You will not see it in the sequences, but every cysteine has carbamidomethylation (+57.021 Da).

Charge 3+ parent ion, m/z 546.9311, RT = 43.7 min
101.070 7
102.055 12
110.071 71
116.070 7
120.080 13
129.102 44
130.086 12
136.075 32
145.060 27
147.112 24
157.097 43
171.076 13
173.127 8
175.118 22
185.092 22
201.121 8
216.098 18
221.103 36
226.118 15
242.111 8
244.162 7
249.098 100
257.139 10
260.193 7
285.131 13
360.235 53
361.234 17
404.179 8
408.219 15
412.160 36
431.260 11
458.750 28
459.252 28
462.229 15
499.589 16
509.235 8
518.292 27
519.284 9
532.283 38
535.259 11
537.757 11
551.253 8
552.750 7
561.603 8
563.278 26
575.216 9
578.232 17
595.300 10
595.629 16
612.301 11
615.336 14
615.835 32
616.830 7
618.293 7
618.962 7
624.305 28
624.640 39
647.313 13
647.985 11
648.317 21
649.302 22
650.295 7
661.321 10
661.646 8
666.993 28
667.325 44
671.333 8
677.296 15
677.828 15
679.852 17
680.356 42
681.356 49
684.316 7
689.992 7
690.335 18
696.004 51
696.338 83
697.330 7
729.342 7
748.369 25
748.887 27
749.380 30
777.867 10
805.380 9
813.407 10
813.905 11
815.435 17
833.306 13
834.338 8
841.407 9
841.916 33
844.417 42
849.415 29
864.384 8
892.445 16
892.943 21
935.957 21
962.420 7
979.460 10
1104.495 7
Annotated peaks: H immonium at 110.071, y1 at 175.118, y4 at 578.232, y11^2+ at 677.828, y5 at 677.296, F immonium at 120.080, b2 at 285.131, E immonium at 102.055, a2 at 257.139, y6 at 805.380, y8^2+ at 509.235, b3-H2O at 404.179, y9 at 1104.495, y9^2+ at 552.750
Suggested sequence: HFHISPDKVENCR
Reliability: high, 90%
PTMs: only the fixed ones | Theoretical neutral mass: 1637.7733 Da | Error: -1.1 ppm | Intensity explained: 11% | Bonds covered: 7 of 12 | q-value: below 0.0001 | Measured neutral mass: 1637.771 Da | Residues the ladder does not order: H1-F2, H3-I4, P6-D7, E10-C12

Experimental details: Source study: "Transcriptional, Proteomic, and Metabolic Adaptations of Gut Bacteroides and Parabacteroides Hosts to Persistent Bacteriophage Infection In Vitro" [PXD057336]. Digested with trypsin. For these measurements the instrument was Orbitrap Exploris 480 and fragmentation was done by HCD.